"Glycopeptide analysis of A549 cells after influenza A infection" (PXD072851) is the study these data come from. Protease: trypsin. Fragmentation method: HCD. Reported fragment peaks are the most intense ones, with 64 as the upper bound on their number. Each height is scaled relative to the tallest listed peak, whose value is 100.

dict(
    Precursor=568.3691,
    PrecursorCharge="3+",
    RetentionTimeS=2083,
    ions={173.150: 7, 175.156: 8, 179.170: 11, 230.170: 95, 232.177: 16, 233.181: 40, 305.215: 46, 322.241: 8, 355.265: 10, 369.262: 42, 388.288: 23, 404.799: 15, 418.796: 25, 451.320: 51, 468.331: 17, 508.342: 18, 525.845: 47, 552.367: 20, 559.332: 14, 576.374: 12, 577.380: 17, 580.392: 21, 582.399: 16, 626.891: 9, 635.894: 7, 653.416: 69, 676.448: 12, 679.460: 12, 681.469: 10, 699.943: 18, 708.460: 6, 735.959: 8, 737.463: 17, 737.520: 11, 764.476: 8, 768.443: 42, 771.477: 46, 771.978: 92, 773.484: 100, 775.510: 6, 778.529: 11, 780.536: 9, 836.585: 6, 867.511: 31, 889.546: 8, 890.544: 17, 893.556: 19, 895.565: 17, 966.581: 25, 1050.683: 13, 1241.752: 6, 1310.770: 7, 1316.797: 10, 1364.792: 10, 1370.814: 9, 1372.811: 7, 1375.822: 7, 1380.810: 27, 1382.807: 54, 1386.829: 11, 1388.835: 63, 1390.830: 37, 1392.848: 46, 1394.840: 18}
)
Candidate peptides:
1. [TMTpro]-K[TMTpro]VVDTTK[TMTpro] (0.99)
PTMs: a TMTpro tag on the N-terminus, a TMTpro tag on K1 and a TMTpro tag on K7
Chemical formula: C58[13C]21H138N12[15N]6O21
Calculated monoisotopic mass: 1702.0811 Da
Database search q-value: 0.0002
Measured neutral mass: 1702.085 Da
Residues whose order the peaks leave open: none
Peak assignments: {"451.320": "y1", "552.367": "y2", "653.416": "y3", "768.443": "y4", "867.511": "y5", "966.581": "y6", "737.520": "b1", "369.262": "b1++", "836.585": "b2", "418.796": "b2++", "468.331": "b3++", "1050.683": "b4", "525.845": "b4++", "576.374": "b5++", "626.891": "b6++", "305.215": "whole tag"}